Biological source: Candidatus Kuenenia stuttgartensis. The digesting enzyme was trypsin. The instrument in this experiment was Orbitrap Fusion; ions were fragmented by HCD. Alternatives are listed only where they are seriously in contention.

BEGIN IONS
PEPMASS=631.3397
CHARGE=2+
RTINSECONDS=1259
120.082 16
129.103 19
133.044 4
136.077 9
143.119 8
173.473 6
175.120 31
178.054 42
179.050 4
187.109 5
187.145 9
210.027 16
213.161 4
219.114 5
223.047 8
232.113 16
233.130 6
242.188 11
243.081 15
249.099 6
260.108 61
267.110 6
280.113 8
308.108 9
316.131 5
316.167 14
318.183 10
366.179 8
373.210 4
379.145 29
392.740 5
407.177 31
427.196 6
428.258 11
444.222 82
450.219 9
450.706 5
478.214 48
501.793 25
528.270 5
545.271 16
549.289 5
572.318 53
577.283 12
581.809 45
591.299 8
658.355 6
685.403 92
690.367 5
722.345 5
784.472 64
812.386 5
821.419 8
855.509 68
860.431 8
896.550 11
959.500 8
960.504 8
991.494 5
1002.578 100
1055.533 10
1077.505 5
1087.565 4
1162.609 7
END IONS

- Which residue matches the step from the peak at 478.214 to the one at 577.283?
  The peaks are 99.069 apart, matching valine (V) with residue mass 99.068.

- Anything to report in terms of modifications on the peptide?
  Yes, carbamidomethylation on C2.

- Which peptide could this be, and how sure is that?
  VC[Carbamidomethyl]FAVLKPGDR (near certain)

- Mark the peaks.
  120.082	immonium F
133.044	immonium C(cam)
175.120	y1
213.161	internal-VL
219.114	internal-FA
232.113	a2
242.188	internal-LK
260.108	b2
280.113	internal-C[Carbamidomethyl]F-CO
308.108	internal-C[Carbamidomethyl]F
318.183	internal-FAV
379.145	internal-C[Carbamidomethyl]FA
392.740	y7++
407.177	b3
427.196	y4-NH3
428.258	y8++
444.222	y4
450.219	a4
478.214	b4
501.793	y9++
549.289	a5
572.318	y5
577.283	b5
581.809	y10++
685.403	y6
690.367	b6
784.472	y7
855.509	y8
1002.578	y9
1087.565	b10
1162.609	y10

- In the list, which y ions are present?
  y1, y4, y5, y6, y7, y8, y9 and y10.

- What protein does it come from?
  Serine hydroxymethyltransferase (glyA, A0A2C9CE24, Kuenenia stuttgartiensis), residues 101 to 111.

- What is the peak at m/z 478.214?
  Ion b4 is the peak at m/z 478.214: the first 4 residues (VCFA), charge 1+.

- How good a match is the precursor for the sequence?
  m/z calculated: 631.3397. Resulting error: 0.0 ppm.